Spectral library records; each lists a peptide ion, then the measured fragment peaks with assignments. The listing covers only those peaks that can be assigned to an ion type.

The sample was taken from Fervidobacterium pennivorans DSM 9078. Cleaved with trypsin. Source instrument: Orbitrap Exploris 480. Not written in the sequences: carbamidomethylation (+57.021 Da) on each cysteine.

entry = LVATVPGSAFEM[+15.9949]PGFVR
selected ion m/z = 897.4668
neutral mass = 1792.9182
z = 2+
m/z         intensidad  asignación
-----------------------------------
120.079     0.041       imm F
155.082     0.040       int PG
173.092     0.047       int AT
175.119     0.056       y(1)
185.165     0.191       a(2)
197.129     0.039       int VP
201.124     0.039       int TV
213.160     0.358       b(2)
254.150     0.251       int VPG
272.160     0.071       int VAT
284.197     0.109       b(3)
367.234     0.544       b(4)-H2O
385.244     0.223       b(4)
466.302     0.148       b(5)-H2O
575.331     0.097       y(5)
623.814     0.046       y(12)-CH4SO++
655.813     0.163       y(12)++
658.367     0.047       y(6)-CH4SO
722.366     0.054       y(6)
851.407     0.038       y(7)
934.477     0.038       y(8)-CH4SO
998.471     0.055       y(8)
999.477     0.062       y(8) isotope
1149.566    0.050       y(11)-CH4SO
1213.570    0.058       y(11)
1246.621    1.000       y(12)-CH4SO
1310.620    0.784       y(12)
END
How sure: 0.99

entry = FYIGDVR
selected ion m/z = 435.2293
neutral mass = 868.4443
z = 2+
m/z         intensidad  asignación
-----------------------------------
120.081     1.000       imm F
136.076     0.856       imm Y
143.118     0.112       int IG-CO
171.113     0.089       int IG
175.119     0.221       y(1)
274.187     0.758       y(2)
283.144     0.516       a(2)
311.139     0.092       b(2)
446.234     0.182       y(4)
559.319     0.431       y(5)
722.385     0.137       y(6)
END
How sure: 0.99

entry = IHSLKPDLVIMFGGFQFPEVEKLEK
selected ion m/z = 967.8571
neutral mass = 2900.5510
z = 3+
m/z         intensidad  asignación
-----------------------------------
120.081     0.326       imm F
129.102     0.228       y(1)-H2O
251.150     0.585       b(2)
326.170     0.162       int PDL
338.182     0.187       b(3)
451.267     0.094       b(4)
486.273     0.155       y(8)++
502.299     0.305       b(9)++
517.333     0.162       y(4)
558.842     0.206       b(10)++
579.360     0.093       b(5)
583.309     0.120       int PEVEK
624.360     0.093       b(11)++
624.861     0.093       b(11)++ isotope
646.376     0.128       y(5)
696.393     0.115       int PEVEKL
745.447     0.101       y(6)
754.911     0.105       b(14)++
904.519     0.101       b(8)
971.539     1.000       y(8)
1003.593    0.353       b(9)
1116.670    0.282       b(10)
1118.610    0.453       y(9)
1229.647    0.154       y(10)-NH3
1246.668    0.160       y(10)
1394.769    0.125       b(12)
1450.752    0.152       y(12)
1451.766    0.165       y(12) isotope
1507.776    0.401       y(13)
1654.852    0.206       y(14)
1655.847    0.254       y(14) isotope
END
How sure: 0.99